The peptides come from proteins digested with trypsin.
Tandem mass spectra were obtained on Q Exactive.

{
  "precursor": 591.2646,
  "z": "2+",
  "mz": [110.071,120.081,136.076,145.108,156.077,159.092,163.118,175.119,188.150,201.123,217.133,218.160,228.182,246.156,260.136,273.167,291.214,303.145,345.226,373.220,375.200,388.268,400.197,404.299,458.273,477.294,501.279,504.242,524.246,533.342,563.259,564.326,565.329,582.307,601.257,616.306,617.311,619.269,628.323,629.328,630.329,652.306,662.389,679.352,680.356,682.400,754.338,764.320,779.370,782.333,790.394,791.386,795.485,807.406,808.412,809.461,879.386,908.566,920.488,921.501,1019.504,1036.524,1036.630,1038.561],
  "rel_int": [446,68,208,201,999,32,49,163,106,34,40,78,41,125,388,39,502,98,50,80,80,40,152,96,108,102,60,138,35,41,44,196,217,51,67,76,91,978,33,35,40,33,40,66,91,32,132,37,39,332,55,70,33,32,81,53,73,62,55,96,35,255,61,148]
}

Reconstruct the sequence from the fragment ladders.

For precursor m/z 591.2646 and charge 2+: neutral mass 1180.515 Da.

y-ion ladder, read starting at the C-terminus, from H2O plus a proton (19.018):
y1 156.077: +137.059 = H
y2 303.145: +147.068 = F
y3 400.197: +97.052 = P
y4 563.259: +163.062 = Y
Interval from the last y ion to the full peptide (MH+): 618.26 = a gap, left open

Take a proton (1.007) as the start and read the b series from the N-terminus:
b1 246.156: +245.149 = T with the terminal +144.10
b2 375.200: +129.044 = E
b3 504.242: +129.042 = E
b4 619.269: +115.027 = D
b5 782.333: +163.064 = Y
b6 879.386: +97.053 = P
From the final b ion to the whole peptide (MH+ minus water): 284.13 = a gap consistent with F + H

The matching peptide is [iTRAQ4plex]-TEEDYPFH; 1180.516 Da is its calculated mass.

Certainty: secure, 99%
Peaks accounted for:
m/z 156.077: y1
m/z 303.145: y2
m/z 400.197: y3
m/z 563.259: y4
m/z 246.156: b1
m/z 375.200: b2
m/z 504.242: b3
m/z 619.269: b4
m/z 782.333: b5
m/z 879.386: b6
m/z 601.257: b4-H2O
m/z 764.320: b5-H2O
m/z 218.160: a1
m/z 754.338: a5
m/z 110.071: immonium H
m/z 120.081: immonium F
m/z 136.076: immonium Y
m/z 145.108: tag ion